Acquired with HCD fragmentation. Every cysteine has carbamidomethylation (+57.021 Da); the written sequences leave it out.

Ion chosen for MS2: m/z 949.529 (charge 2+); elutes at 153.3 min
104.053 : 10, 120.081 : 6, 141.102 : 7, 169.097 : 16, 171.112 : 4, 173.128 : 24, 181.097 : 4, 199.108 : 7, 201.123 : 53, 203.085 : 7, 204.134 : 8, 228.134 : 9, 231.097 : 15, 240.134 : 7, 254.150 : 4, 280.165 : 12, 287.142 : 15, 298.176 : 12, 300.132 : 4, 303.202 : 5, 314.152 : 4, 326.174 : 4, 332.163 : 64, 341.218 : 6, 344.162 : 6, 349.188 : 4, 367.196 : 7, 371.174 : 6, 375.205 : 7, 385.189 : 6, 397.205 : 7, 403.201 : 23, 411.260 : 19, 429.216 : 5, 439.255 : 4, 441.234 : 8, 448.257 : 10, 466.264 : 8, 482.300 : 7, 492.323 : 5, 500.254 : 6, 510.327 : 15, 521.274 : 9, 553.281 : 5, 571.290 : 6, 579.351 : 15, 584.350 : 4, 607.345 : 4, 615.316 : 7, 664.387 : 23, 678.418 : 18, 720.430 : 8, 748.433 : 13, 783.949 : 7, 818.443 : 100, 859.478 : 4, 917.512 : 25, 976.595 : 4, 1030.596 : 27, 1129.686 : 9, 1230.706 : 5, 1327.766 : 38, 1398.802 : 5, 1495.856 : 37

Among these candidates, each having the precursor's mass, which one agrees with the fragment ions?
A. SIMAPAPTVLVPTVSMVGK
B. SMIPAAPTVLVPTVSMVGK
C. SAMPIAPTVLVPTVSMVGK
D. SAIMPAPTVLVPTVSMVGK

A, which is SIMAPAPTVLVPTVSMVGK. In terms of matched b and y ions, the counts are 18 for A, 16 for B, 13 for C and 16 for D.

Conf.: high, 99%
Fragment ions: 204.13 y2, 303.20 y3, 521.27 y5, 818.44 y8, 917.51 y9, 1030.60 y10, 1230.71 y12, 1327.77 y13, 664.39 y13²⁺, 1398.80 y14, 1495.86 y15, 748.43 y15²⁺, 783.95 y16²⁺, 201.12 b2, 332.16 b3, 403.20 b4, 500.25 b5, 571.29 b6, 607.35 y12-NH3²⁺, 314.15 b3-H2O, 385.19 b4-H2O, 553.28 b6-H2O, 173.13 a2, 375.21 a4, 141.10 int. AP-CO, 169.10 int. AP, 171.11 int. PT-CO, 181.10 int. PT-H2O, 199.11 int. PT, 203.09 int. MA, 240.13 int. APA, 280.17 int. PTV-H2O, 298.18 int. PTV, 367.20 int. PAPT, 371.17 int. MAPA, 411.26 int. PTVL, 466.26 int. PAPTV, 510.33 int. PTVLV, 579.35 int. PAPTVL, 615.32 int. PTVSMV, 104.05 immonium M